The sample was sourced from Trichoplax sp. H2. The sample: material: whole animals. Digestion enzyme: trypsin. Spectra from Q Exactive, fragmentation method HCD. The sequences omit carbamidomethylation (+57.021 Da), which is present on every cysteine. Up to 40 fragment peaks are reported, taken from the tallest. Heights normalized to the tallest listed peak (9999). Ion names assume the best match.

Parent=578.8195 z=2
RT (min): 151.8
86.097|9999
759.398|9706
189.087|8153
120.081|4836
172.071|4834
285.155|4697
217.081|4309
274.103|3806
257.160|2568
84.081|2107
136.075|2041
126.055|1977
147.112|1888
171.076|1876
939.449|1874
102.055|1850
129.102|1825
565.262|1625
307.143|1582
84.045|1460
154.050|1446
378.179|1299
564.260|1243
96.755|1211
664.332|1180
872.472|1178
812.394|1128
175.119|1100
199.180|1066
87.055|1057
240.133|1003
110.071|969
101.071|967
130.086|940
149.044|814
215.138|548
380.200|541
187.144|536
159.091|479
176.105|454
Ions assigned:
- 175.119: y1 +R
- 759.398: y7
- 380.200: y7^2+
- 872.472: y8 +L
- 172.071: b2 +GN
- 285.155: b3 +I
- 257.160: a3
- 84.045: imm E-H2O
- 86.097: imm L/I
- 87.055: imm N
- 102.055: imm E
Match: GNILPLSTGER (good)
Elemental formula: C49H85N15O17 | Theoretical neutral mass: 1155.6248 Da | Mass error: -0.3 ppm | Bond coverage: 4 of 10 | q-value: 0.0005 | Protein match: Calx-beta domain-containing protein (TRIADDRAFT_32198, B3SAK9) | Measured neutral mass: 1155.624 Da | Residues the ladder does not order: G1-N2, P5-E10